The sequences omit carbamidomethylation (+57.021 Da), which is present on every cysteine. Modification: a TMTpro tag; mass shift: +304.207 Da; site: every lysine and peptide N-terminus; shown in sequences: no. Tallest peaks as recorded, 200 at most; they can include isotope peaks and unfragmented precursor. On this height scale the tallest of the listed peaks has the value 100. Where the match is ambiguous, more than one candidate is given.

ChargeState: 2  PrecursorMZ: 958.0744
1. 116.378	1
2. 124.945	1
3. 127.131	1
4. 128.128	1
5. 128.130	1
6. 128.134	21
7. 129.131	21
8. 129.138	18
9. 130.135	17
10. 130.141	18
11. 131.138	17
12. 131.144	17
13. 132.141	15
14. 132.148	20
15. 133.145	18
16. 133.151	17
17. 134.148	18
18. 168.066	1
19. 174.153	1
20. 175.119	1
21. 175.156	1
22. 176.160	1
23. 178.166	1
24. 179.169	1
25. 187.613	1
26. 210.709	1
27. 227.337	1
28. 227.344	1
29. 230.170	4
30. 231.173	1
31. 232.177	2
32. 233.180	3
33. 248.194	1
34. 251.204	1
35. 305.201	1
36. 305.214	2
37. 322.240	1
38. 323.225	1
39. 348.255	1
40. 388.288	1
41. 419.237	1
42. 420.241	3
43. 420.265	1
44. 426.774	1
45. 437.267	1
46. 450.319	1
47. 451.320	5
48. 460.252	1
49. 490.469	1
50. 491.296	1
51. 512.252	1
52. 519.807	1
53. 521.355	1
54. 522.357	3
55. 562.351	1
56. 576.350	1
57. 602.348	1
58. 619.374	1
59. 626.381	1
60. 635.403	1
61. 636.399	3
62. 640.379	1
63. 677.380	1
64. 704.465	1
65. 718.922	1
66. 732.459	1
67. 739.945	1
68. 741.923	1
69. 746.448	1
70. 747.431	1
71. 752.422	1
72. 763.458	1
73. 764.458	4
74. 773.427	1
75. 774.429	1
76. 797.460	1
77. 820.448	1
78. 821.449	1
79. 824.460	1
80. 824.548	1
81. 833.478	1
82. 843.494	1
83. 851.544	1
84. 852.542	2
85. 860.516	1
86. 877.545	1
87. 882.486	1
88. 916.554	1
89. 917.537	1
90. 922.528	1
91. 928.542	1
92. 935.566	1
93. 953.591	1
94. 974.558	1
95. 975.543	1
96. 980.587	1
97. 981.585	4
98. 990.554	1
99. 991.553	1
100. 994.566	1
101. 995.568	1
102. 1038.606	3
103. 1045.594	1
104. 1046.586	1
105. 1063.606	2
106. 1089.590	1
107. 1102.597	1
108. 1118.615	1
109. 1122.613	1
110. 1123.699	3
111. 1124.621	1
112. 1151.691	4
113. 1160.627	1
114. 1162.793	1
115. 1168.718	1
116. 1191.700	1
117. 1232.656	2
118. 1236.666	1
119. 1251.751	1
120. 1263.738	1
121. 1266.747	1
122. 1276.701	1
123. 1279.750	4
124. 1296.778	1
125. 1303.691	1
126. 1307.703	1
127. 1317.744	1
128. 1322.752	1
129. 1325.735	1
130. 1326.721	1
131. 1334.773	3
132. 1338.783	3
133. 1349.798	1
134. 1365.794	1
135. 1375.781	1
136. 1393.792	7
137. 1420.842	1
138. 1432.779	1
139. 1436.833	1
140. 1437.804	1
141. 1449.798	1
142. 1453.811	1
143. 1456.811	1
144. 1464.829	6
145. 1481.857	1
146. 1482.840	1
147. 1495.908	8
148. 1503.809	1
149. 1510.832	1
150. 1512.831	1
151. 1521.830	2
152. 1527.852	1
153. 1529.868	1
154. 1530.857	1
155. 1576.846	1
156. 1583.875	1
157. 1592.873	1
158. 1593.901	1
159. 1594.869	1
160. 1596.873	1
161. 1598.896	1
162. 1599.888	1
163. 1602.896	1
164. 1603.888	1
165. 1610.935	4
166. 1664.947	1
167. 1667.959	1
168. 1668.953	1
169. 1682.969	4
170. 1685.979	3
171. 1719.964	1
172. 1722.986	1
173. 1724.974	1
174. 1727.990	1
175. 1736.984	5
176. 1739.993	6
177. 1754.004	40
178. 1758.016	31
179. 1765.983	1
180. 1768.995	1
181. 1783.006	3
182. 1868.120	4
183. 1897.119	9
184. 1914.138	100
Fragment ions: 451.32: y1, 522.36: y2, 636.40: y3, 764.46: y4, 877.55: y5, 1063.61: y7, 1495.91: y8, 420.24: b1, 852.54: b2, 981.59: b3, 1038.61: b4, 519.81: b4(2+), 1151.69: b5, 576.35: b5(2+), 1279.75: b6, 640.38: b6(2+), 1393.79: b7, 1464.83: b8, 619.37: y3-NH3, 746.45: y4-H2O, 747.43: y4-NH3, 860.52: y5-NH3, 917.54: y6-NH3, 1045.59: y7-H2O, 739.95: y8-NH3(2+), 1375.78: b7-H2O, 824.55: a2, 953.59: a3, 1123.70: a5, 1251.75: a6, 1365.79: a7, 1436.83: a8, 732.46: internal KEGI, 305.21: whole tag, 127.13: reporter, 128.13: reporter, 128.13: reporter, 128.13: reporter, 129.13: reporter, 129.14: reporter, 130.14: reporter, 130.14: reporter, 131.14: reporter, 131.14: reporter, 132.14: reporter, 132.15: reporter, 133.15: reporter, 133.15: reporter, 134.15: reporter
Best hit: DKEGIQNAK
Confidence: 0.99
Elemental formula: C65[13C]21H146N16[15N]6O25; Matched intensity: 52%; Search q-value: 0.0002; From protein: Hexokinase-1 (Hk1, P05708); Residues: 345-353; Taxon: Rattus norvegicus; Residues the ladder does not order: none

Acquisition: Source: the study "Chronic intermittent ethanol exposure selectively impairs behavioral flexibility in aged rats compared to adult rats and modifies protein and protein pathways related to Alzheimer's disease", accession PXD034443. Sample source (organism): Rattus norvegicus. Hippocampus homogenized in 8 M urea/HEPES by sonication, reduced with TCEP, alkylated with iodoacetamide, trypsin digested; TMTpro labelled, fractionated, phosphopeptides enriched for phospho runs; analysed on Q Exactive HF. Sample conditions: material: hippocampus; time: aged (70 weeks old at start); tmt mix: ethanol gavage and water gavage rats; fraction: 17. The proteins were cleaved with trypsin. Spectrometer: Q Exactive HF.